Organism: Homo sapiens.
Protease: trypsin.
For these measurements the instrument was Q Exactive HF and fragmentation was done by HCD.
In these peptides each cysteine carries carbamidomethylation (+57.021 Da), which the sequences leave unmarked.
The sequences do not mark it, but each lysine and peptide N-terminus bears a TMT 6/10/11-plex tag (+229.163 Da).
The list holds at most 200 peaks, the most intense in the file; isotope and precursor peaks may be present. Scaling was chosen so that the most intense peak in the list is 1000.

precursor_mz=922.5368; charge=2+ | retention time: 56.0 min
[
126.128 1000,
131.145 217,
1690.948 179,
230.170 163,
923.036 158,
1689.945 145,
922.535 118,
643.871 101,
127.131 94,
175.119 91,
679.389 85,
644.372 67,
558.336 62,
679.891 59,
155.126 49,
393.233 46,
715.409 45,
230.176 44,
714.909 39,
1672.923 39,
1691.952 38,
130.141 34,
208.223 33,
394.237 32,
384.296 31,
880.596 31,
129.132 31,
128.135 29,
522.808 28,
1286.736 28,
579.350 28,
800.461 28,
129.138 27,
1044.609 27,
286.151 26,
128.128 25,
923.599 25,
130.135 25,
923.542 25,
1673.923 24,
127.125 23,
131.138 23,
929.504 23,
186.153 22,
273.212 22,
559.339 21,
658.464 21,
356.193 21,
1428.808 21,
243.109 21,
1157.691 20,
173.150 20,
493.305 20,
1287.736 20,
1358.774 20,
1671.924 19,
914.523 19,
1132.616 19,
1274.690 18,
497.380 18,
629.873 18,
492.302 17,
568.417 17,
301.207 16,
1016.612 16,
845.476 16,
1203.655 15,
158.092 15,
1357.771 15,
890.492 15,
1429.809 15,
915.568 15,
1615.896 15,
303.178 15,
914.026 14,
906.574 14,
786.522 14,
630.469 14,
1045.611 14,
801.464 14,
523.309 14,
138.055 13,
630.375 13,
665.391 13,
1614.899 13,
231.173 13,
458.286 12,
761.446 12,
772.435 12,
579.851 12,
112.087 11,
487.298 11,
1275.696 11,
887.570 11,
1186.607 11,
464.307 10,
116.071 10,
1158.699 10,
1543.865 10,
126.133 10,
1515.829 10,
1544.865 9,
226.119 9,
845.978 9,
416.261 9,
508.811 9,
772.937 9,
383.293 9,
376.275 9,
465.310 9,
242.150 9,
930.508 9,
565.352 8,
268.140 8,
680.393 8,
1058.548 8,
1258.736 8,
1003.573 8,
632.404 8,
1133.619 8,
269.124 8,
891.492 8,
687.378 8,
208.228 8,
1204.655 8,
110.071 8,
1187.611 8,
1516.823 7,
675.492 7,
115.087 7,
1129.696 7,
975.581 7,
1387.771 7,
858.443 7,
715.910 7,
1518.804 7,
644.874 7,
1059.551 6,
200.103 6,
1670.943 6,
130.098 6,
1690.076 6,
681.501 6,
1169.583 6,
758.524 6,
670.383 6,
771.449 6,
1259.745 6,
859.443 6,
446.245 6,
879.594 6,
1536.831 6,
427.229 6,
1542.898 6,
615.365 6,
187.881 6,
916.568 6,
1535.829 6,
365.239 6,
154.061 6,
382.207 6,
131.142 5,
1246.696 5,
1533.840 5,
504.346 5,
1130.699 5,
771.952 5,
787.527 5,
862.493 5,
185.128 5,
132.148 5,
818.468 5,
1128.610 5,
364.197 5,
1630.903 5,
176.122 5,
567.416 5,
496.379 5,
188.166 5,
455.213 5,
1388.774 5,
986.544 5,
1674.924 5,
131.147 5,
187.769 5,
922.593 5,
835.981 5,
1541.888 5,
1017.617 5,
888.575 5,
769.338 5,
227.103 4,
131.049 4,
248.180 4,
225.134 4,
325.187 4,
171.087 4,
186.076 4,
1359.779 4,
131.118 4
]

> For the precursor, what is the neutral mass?
(m/z − 1.00728) × 2 = 1843.059 Da.

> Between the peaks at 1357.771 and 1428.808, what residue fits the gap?
Spacing 71.037 -> alanine (A), residue mass 71.037.

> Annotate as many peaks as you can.
175.119 y1; 303.178 y2; 416.261 y3; 487.298 y4; 558.336 y5; 687.378 y6; 800.461 y7; 929.504 y8; 1058.548 y9; 1186.607 y10; 1543.865 y11; 772.435 y11++; 301.207 b1; 658.464 b2; 786.522 b3; 915.568 b4; 1044.609 b5; 1157.691 b6; 579.350 b6++; 1286.736 b7; 643.871 b7++; 1357.771 b8; 679.389 b8++; 1428.808 b9; 714.909 b9++; 1541.888 b10; 771.449 b10++; 158.092 y1-NH3; 286.151 y2-NH3; 1169.583 y10-NH3; 670.383 b8-H2O++; 273.212 a1; 630.469 a2; 758.524 a3; 887.570 a4; 1016.612 a5; 1129.696 a6; 1258.736 a7; 914.026 parent-NH3++; 922.535 parent++; 615.365 internal-KQE; 112.087 Imm-R-NH3; 230.170 cleaved tag; 126.128 reporter; 126.133 reporter; 127.125 reporter; 127.131 reporter; 128.128 reporter; 128.135 reporter; 129.132 reporter; 129.138 reporter; 130.135 reporter; 130.141 reporter; 131.138 reporter; 131.142 reporter; 131.145 reporter; 131.147 reporter; 132.148 reporter iso1; 176.122 y1 iso1; 231.173 cleaved tag iso1; 559.339 y5 iso1; 579.851 b6++ iso1; 644.372 b7++ iso1; 644.874 b7++ iso2; 679.891 b8++ iso1; 680.393 b8++ iso2; 715.409 b9++ iso1; 715.910 b9++ iso2; 771.952 b10++ iso1; 772.937 y11++ iso1; 787.527 b3 iso1; 801.464 y7 iso1; 888.575 a4 iso1; 914.523 parent-NH3++ iso1; 916.568 b4 iso1; 923.036 parent++ iso1; 923.542 parent++ iso2; 930.508 y8 iso1; 1017.617 a5 iso1; 1045.611 b5 iso1; 1059.551 y9 iso1; 1130.699 a6 iso1; 1158.699 b6 iso1; 1187.611 y10 iso1; 1259.745 a7 iso1; 1287.736 b7 iso1; 1358.774 b8 iso1; 1359.779 b8 iso2; 1429.809 b9 iso1; 1542.898 b10 iso1; 1544.865 y11 iso1

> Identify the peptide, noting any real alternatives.
1) AKQEELEAALQR 0.99

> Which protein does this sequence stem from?
Keratin, type II cytoskeletal 7 (KRT7, P08729), residues 352 to 363.

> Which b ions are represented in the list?
b1, b2, b3, b4, b5, b6, b7, b8, b9 and b10.

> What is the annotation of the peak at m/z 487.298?
The peak at m/z 487.298 comes from y4, that is, the last 4 residues (ALQR), charge 1+.